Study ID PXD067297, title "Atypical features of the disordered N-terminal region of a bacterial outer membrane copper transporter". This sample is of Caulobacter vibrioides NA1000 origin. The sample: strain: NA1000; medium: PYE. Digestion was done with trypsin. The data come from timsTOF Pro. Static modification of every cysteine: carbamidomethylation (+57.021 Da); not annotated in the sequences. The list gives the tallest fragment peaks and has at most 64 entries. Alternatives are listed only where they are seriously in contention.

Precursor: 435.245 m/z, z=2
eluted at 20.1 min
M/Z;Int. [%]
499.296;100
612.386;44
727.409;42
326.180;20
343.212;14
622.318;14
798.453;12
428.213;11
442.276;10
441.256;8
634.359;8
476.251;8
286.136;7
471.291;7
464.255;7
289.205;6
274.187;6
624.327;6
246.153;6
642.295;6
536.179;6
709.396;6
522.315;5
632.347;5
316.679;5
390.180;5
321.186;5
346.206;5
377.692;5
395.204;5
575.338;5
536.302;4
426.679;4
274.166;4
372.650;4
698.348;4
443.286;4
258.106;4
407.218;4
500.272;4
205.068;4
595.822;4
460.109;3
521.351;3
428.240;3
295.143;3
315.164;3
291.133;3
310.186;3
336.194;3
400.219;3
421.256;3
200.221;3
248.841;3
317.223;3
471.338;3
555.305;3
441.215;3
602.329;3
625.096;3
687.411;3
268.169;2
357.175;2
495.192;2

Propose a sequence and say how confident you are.
AADLGVPAR (firm, 99%)

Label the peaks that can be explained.
246.153: y2; 258.106: b3; 326.180: y3-NH3; 343.212: y3; 357.175: internal ADLG; 400.219: a5; 428.213: b5; 442.276: y4; 499.296: y5; 612.386: y6; 624.327: b7; 709.396: y7-H2O; 727.409: y7; 798.453: y8

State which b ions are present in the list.
b3, b5 and b7.